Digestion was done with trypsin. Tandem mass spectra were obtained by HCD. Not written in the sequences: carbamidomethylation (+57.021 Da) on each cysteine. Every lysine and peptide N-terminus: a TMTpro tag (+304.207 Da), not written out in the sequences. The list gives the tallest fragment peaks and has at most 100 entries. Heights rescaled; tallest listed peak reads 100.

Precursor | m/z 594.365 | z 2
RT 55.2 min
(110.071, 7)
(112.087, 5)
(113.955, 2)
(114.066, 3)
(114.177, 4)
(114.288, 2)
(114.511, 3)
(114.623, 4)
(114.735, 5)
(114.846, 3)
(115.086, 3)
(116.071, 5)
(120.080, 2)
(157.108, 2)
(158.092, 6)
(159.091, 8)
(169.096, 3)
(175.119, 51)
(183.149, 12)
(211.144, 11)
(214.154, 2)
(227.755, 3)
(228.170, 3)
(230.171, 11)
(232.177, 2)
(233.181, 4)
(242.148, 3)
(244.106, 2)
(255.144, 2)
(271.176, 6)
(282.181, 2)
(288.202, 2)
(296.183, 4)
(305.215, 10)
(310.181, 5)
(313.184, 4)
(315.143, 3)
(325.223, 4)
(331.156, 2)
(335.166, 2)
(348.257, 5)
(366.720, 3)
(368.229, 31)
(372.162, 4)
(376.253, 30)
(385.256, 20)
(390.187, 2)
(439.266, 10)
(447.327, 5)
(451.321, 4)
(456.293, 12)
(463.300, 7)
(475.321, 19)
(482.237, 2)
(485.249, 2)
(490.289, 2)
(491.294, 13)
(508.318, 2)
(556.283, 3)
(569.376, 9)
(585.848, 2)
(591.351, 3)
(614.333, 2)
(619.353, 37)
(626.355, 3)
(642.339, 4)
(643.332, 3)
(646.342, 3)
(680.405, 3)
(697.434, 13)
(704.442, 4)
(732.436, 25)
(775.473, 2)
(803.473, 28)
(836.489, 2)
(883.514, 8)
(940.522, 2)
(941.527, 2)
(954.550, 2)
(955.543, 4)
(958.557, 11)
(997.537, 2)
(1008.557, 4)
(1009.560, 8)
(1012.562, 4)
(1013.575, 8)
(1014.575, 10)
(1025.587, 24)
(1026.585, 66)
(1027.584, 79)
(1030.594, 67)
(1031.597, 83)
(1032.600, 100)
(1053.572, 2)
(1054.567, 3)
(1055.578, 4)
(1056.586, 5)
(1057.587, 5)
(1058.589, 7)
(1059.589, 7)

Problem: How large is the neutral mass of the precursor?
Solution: The expression (m/z − 1.00728) × 2 evaluates to 1186.715 Da.

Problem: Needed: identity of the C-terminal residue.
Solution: R = arginine.

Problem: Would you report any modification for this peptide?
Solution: No modifications to list.

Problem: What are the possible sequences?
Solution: WQLAPLR (secure, 99%)

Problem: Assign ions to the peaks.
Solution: imm R-NH3 = 112.087; y1-H2O = 157.108; y1-NH3 = 158.092; imm W = 159.091; y1 = 175.119; y2-NH3 = 271.176; LAP internal = 282.181; y2 = 288.202; whole tag = 305.215; QLA internal = 313.184; y3-NH3 = 368.229; y3 = 385.256; y4-NH3 = 439.266; y4 = 456.293; a1 = 463.300; b1 = 491.294; y5 = 569.376; parent-NH3^2 = 585.848; a2 = 591.351; b2 = 619.353; y6-NH3 = 680.405; y6 = 697.434; a3 = 704.442; b3 = 732.436; a4 = 775.473; b4 = 803.473

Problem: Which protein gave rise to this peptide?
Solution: PHD finger protein 3 (PHF3, Q92576), residues 851 to 857.

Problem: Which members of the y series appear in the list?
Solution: y1, y2, y3, y4, y5 and y6.